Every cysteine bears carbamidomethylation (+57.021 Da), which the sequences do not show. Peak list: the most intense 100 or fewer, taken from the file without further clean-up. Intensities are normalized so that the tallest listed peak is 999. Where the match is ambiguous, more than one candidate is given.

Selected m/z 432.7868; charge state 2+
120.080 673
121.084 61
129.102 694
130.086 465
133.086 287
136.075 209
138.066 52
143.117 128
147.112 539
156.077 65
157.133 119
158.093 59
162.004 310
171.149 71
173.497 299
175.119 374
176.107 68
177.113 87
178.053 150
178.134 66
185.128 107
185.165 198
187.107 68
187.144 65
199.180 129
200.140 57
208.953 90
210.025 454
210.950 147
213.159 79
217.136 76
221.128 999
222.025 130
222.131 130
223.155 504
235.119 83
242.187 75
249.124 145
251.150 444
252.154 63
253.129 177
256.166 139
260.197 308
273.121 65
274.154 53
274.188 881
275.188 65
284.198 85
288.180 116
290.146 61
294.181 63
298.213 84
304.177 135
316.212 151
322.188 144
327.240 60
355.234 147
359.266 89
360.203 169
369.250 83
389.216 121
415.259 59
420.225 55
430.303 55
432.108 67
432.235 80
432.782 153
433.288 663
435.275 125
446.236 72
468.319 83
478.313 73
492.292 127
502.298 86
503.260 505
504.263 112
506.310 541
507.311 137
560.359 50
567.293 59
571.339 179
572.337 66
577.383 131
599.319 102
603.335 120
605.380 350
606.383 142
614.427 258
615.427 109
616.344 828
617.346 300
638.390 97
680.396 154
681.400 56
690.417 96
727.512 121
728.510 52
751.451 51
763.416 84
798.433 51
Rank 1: HLALAVLK
Confidence: confident, 99%
Elemental formula: C41H73N11O9 | Monoisotopic mass: 863.5593 Da | Intensity explained: 33% | Backbone bonds with an ion: 7 of 7 | Protein: Dedicator of cytokinesis protein 10 (Dock10, Q8BZN6) | Location: 1173-1180 | Species: Mus musculus | Measured neutral mass: 863.559 Da
Assigned peaks: 129.102 is y(1)-18 | 130.086 is y(1)-17 | 147.112 is y(1) | 223.155 is a(2) | 242.187 is y(2)-18 | 251.150 is b(2) | 252.154 is b(2) 13C | 256.166 is internal-ALA | 260.197 is y(2) | 284.198 is internal-LAV | 298.213 is internal-LAL | 304.177 is b(3)-18 | 322.188 is b(3) | 355.234 is internal-ALAV | 359.266 is y(3) | 369.250 is internal-LALA | 430.303 is y(4) | 435.275 is b(4) | 478.313 is a(5) | 506.310 is b(5) | 507.311 is b(5) 13C | 577.383 is a(6) | 605.380 is b(6) | 606.383 is b(6) 13C | 614.427 is y(6) | 615.427 is y(6) 13C | 727.512 is y(7) | 728.510 is y(7) 13C

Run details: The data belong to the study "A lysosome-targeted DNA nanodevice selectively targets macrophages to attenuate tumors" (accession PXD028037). The sample material stems from Mus musculus. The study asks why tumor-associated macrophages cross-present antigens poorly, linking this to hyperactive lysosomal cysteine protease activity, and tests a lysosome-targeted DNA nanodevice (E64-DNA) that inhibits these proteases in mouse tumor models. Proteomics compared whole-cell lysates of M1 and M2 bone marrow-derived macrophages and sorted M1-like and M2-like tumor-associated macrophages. Cells lysed in 4% sodium deoxycholate, reduced with DTT, alkylated with iodoacetamide, trypsin digested overnight, SDC removed by TFA precipitation, desalted on Oasis HLB µElution plate; LC-MS/MS on Orbitrap Fusion Lumos. Digest: trypsin. Instrument: Orbitrap Fusion Lumos, HCD.